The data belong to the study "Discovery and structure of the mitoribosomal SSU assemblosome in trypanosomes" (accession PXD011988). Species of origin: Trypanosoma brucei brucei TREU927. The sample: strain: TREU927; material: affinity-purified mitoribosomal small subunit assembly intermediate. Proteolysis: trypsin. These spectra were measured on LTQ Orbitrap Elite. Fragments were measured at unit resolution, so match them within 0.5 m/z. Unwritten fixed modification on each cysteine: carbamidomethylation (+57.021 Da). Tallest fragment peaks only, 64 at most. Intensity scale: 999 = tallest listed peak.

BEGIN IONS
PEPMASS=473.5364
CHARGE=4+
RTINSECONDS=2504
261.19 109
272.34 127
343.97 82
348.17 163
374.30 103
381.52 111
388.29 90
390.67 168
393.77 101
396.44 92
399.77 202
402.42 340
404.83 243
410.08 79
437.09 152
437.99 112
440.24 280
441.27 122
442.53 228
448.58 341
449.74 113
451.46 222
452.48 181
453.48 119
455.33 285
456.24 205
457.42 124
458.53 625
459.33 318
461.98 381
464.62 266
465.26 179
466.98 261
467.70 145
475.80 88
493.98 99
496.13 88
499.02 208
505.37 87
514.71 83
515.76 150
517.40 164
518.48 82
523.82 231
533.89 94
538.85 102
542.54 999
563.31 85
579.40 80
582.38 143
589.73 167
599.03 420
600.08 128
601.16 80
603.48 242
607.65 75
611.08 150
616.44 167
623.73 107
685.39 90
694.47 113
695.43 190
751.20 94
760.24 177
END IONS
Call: RTPLNLLSIQRPDVLR (confidence 90%)
Theoretical neutral mass: 1890.1163 Da; Precursor mass error: +0.1 ppm; Share of listed intensity explained: 20%; Protein match: Treble clef zinc finger domain-containing protein (Tb07.10C21.240, Q582I9); Species: Trypanosoma brucei; Order taken from the database: R1-N5, I9-R16
Fragment assignments:
  499.02 y8++
  542.54 y9++
  599.03 y10++
  582.38 b5
  448.58 b8++
  695.43 b6 or b12++